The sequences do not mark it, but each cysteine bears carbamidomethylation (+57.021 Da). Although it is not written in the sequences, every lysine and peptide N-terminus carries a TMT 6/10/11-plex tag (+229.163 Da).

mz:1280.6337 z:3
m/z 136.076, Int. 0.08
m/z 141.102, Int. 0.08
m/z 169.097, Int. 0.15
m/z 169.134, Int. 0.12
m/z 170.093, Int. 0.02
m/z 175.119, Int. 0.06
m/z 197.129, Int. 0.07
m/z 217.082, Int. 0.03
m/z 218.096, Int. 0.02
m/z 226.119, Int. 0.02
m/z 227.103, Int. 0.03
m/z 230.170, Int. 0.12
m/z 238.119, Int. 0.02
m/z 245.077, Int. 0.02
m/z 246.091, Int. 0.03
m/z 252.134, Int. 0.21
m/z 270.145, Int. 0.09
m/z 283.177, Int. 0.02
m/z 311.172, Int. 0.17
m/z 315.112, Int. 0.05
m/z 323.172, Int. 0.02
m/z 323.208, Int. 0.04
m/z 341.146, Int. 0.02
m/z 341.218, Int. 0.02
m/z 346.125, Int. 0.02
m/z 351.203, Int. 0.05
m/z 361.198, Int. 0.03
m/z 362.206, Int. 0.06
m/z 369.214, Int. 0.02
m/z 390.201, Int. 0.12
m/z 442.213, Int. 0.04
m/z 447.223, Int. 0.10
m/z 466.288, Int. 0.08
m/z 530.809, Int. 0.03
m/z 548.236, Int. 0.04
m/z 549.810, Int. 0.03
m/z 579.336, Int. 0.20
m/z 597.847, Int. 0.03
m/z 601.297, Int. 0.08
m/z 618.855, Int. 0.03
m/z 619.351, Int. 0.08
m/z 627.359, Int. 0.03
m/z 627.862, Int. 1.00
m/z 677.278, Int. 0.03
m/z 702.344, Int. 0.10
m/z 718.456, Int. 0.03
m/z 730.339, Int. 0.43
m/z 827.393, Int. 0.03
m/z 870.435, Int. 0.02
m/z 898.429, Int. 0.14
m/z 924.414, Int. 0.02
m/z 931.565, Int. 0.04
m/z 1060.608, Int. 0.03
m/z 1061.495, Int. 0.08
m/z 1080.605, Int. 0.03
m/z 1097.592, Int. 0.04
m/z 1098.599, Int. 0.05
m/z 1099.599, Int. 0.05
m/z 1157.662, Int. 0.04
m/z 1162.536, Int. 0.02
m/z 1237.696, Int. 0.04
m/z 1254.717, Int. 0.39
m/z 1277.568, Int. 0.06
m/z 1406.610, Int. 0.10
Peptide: CGPGEPAYTDEPVNMSAPATVPDPPENVKWR
Match probability: 0.99
Mods: only the fixed ones
Monoisotopic mass: 3838.8700 Da
Mass error: +2.4 ppm
Matched intensity: 90%
Cleavages seen: 17 of 30
From protein: Titin (Ttn, A2ASS6)
Taxon: Mus musculus
Order taken from the database: P3-G4, P12-D23, N27-V28
Peak labels: 627.862 [y8(2+)]; 730.339 [b5]; 1254.717 [y8]; 252.134 [internal PAT-18]; 579.336 [y7(2+)]; 311.172 [internal PVN]; 169.097 [internal PA]; 898.429 [b7]; 230.170 [whole tag]; 390.201 [b1]; 169.134 [internal PV-28]; 702.344 [a5]; 1406.610 [b11]; 447.223 [b2]; 270.145 [internal PAT]; 136.076 [immonium Y]; 141.102 [internal PA-28]; 1061.495 [b8]; 619.351 [y8-17(2+)]; 601.297 [b4]; 466.288 [y5(2+)]; 197.129 [internal PV]; 175.119 [y1]; 362.206 [a1]; 1277.568 [b10]; 1157.662 [y7]; 548.236 [internal PAYTD]; 931.565 [y5]; 442.213 [internal PVNM]; 1237.696 [y8-17]; 246.091 [internal NM]; 530.809 [y6(2+)]; 718.456 [y3]; 677.278 [internal PAYTDE]; 1060.608 [y6]; 217.082 [internal TD]; 827.393 [b6]; 618.855 [y8-18(2+)]; 227.103 [internal EP]; 361.198 [y2]; 218.096 [internal NM-28]; 245.077 [internal DE]; 1162.536 [b9]; 870.435 [a7]; 369.214 [internal PATV]; 341.146 [internal PEN]; 346.125 [internal TDE]

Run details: organism=Mus musculus. The sample: strain: C57BL/6 background; material: tibialis anterior muscle; health: mixed: healthy and Duchenne muscular dystrophy models; time: 16 weeks of age; multiplexed genotypes: wild type, mdx, mdx52 (3 mice each); fraction: IEF fraction 29. enzyme=trypsin. The spectra come from Q Exactive, and fragmentation was by HCD.